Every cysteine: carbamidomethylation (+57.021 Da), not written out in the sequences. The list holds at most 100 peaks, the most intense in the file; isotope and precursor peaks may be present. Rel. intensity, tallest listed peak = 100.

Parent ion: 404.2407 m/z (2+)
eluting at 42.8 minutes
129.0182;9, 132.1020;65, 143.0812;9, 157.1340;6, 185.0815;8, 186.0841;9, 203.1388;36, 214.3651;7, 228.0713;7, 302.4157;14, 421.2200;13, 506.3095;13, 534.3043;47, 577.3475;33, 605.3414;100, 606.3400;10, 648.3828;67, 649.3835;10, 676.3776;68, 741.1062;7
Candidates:
* RYTIAAL (highly likely, 95%)
Modified residues: none
Formula: C37H62N10O10
Calculated monoisotopic mass: 806.4650 Da
Error: +2.2 ppm
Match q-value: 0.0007
Species: Homo sapiens
Cleavage: one end was not made by the enzyme
Order not shown by the fragments: R1-T3
Interpreted peaks: y1 (132.10), internal-AA (143.08), y2 (203.14), b3 (421.22), a4 (506.31), b4 (534.30), a5 (577.35), b5 (605.34), b5 13C (606.34), a6 (648.38), a6 13C (649.38), b6 (676.38)

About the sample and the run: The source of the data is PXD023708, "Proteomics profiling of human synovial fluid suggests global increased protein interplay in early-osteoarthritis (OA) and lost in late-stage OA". The sample comes from Homo sapiens. Recorded for this sample: material: synovial fluid. Proteins were proteolysed with trypsin. Which instrument and fragmentation? Q Exactive HF-X and HCD.